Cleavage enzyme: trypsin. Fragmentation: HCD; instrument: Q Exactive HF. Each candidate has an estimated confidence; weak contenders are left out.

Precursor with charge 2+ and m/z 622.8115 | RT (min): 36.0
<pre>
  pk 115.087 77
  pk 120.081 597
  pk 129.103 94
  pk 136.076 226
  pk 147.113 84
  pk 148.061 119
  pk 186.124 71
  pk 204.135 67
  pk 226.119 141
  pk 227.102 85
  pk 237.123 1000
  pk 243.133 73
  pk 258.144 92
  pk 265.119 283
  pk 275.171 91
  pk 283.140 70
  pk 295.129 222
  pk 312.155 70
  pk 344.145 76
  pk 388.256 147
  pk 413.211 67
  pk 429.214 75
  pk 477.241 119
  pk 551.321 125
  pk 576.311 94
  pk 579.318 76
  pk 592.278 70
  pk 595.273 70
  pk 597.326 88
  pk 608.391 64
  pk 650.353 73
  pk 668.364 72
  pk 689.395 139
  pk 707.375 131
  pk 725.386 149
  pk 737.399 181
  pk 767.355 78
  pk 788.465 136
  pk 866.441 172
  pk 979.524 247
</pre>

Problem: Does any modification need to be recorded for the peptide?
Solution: No reportable modification.

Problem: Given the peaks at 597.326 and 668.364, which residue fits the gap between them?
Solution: Between the peaks lies a gap of 71.038, matching alanine (A), for which the residue mass is 71.037.

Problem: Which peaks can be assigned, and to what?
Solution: immonium F = 120.081, y2 = 295.129, b8 = 725.386, int(AGP) = 226.119, b8-H2O = 707.375, y1 = 148.061, b6 = 597.326, b6-H2O = 579.318, b7-H2O = 650.353, b7 = 668.364, int(PDV) = 312.155, int(GPQ) = 283.140

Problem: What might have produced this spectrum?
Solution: TPDVLAAGPQFE - 99%

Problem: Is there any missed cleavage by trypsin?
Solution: No missed cleavages.

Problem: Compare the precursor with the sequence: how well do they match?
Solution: Calculated m/z: 622.8115; error: 0.0 ppm.

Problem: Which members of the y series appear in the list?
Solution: y1 and y2.

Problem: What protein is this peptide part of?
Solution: Phosphoenolpyruvate carboxykinase (ATP) (PCK1, P10963), residues 538 to 549.